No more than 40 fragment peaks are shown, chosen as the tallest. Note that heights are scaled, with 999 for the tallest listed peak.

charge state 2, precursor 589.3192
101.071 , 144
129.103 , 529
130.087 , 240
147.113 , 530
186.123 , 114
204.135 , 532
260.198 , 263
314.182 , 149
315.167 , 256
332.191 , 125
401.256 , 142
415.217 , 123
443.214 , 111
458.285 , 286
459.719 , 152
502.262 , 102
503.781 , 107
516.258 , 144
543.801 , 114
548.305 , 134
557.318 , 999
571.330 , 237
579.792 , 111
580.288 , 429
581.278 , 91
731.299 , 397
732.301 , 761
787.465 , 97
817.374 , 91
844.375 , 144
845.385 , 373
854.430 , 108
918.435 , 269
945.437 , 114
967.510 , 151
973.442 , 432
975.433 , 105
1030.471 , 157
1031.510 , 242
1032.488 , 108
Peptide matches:
1) M[Oxidation]DKIREEIK - confident
Modified residues: oxidation on M1
Chemical formula: C49H88N14O17S
Precursor error: +5.6 ppm
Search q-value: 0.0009
Protein: Oxaloacetate decarboxylase, alpha subunit (SAMN02745219_01775, A0A1M6GL86)
Order taken from the database: M1-D2, I4-E7
Assigned peaks:
y1-H2O	129.103
y1-NH3	130.087
y1	147.113
y2	260.198
y7 2+	458.285
b7 2+	459.719
b8 2+	516.258
p-CH4SO 2+	557.318
y6	787.465
b7-CH4SO	854.430
b7	918.435
b8	1031.510

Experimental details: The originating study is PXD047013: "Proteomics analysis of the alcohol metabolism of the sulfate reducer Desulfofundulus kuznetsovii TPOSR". The sample originates from Desulfofundulus sp. TPOSR. Experimental condition: strain: TPOSR (DSM 110707); genome: GCF_011393055.1; material: cells; treatment: lactate (20 mM) as electron donor; time: mid-exponential phase. The digesting enzyme was trypsin. Spectra from Orbitrap Exploris 480, fragmentation method HCD.